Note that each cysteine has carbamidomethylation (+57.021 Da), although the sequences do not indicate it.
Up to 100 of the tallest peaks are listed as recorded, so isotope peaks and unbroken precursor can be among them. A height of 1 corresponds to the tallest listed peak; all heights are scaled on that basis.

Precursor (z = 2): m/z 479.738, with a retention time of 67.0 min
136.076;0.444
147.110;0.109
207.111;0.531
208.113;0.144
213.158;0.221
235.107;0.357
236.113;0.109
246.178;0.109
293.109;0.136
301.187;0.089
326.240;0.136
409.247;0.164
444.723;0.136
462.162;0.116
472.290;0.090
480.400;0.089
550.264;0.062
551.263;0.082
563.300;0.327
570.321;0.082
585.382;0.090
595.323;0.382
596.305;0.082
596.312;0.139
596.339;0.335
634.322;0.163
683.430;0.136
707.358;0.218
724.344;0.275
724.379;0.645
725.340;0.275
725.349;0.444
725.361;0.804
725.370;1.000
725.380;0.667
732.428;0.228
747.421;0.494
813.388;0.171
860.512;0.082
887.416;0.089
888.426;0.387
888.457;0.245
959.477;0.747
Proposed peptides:
  AYEWYVK (99%)
Modified residues: none | Molecular formula: C48H63N9O12 | Theoretical neutral mass: 957.4596 Da | Intensity explained: 26% | Bonds covered: 6 of 6 | From protein: Stress response protein nhaX (D915_005208, A0A2H1CA34) | Location: 33-39 | Neutral mass: 957.461 Da | Residues the ladder does not order: none
Peak annotations:
ion	m/z
immonium Y	136.076
y1	147.110
a2	207.111
a2 M+1	208.113
b2	235.107
b2 M+1	236.113
y2	246.178
y3	409.247
y4	595.323
y5	724.379
y6	887.416

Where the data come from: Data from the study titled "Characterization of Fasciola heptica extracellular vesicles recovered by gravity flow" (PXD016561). The biological source of the sample is Fasciola hepatica. Sample conditions: material: extracellular vesicles from excretory-secretory products; time: adult stage, 5 h culture; extract: gravity flow dialysis isolation. Cleavage enzyme: trypsin.